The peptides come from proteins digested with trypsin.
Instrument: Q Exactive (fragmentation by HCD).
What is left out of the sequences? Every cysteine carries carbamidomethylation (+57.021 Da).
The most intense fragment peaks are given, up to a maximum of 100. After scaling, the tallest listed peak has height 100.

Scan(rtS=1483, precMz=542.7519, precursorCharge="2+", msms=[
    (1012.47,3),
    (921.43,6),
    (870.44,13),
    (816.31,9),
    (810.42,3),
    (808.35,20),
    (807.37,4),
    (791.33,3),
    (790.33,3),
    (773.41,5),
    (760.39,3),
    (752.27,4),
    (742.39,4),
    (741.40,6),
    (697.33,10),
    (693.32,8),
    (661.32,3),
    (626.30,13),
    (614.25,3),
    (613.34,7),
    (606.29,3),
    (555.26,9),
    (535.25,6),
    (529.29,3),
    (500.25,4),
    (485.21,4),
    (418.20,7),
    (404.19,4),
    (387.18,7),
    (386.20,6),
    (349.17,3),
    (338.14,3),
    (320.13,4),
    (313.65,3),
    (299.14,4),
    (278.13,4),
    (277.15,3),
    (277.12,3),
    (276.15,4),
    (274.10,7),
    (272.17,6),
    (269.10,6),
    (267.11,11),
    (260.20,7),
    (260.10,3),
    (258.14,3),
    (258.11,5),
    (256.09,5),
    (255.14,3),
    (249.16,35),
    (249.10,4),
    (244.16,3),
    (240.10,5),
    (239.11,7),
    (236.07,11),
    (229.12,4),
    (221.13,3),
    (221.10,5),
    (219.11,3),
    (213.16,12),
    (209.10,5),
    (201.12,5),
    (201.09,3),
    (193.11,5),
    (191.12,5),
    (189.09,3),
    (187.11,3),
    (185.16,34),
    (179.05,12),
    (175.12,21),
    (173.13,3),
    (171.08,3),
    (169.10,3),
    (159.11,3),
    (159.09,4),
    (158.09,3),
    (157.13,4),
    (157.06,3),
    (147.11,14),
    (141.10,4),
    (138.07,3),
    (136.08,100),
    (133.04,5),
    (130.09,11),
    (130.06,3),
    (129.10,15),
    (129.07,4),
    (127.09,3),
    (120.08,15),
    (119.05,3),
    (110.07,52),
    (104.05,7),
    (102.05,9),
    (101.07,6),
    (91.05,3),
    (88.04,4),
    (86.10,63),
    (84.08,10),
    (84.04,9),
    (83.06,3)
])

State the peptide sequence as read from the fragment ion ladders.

The precursor, m/z 542.7519 with charge state 2+, has neutral mass 1083.489 Da.

y ladder as read from the C-terminus, with water plus a proton (19.018) as the base:
y1 147.11: +128.09 = K
y2 276.15: +129.04 = E
y4 535.25: +259.10 = a mass that would fit C(+57.02) + V, or M + Q
y5 606.29: +71.04 = A
y6 693.32: +87.03 = S
y7 808.35: +115.03 = D
y8 921.43: +113.08 = L/I
MH+ exceeds the last y ion by 163.07, corresponding to Y

Reading, N- to C-terminus: YLDSA[259.10 Da]EK (unresolved stretches are given as masses). L is written for L/I.

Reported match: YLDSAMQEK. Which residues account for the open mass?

- MQ: calculated 259.099, observed 259.10
The peptide's calculated mass is 1083.491 Da.

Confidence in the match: very strong, 99%
Peak labels: 147.11 = y1; 276.15 = y2; 535.25 = y4; 606.29 = y5; 693.32 = y6; 808.35 = y7; 921.43 = y8; 277.15 = b2; 129.10 = y1-H2O; 130.09 = y1-NH3; 258.14 = y2-H2O; 386.20 = y3-H2O; 387.18 = y3-NH3; 790.33 = y7-H2O; 791.33 = b7-H2O; 249.16 = a2; 256.09 = internal DSA-H2O; 274.10 = internal DSA; 84.04 = imm(E-H2O); 84.08 = imm(K-NH3); 86.10 = imm(L/I); 88.04 = imm(D); 101.07 = imm(Q); 102.05 = imm(E); 104.05 = imm(M); 136.08 = imm(Y)